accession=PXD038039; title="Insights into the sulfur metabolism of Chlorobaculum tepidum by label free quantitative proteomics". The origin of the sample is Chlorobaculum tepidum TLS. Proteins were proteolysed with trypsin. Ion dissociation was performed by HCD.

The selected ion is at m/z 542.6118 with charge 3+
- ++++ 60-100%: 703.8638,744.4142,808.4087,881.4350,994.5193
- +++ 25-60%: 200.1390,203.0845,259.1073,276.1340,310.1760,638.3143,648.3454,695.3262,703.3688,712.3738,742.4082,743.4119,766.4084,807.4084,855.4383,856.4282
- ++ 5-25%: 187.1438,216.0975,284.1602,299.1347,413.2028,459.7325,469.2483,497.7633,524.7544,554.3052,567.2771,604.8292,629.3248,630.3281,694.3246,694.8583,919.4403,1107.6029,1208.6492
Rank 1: AMQSTLLDKAEQYK 99%
Error: +0.3 ppm
Neutral mass: 1624.814 Da
Residues whose order the peaks leave open: A1-M2, E11-Q12, Y13-K14
Fragment assignments:
y12-17^2+	703.8638
y7	881.4350
y8	994.5193
y11^2+	648.3454
y12-18^2+	703.3688
y5	638.3143
y6	766.4084
int(KA)	200.1390
y2	310.1760
b2	203.0845
y12^2+	712.3738
y8^2+	497.7633
y9	1107.6029
y9^2+	554.3052
y4	567.2771
y10^2+	604.8292
int(QS)	216.0975
y10	1208.6492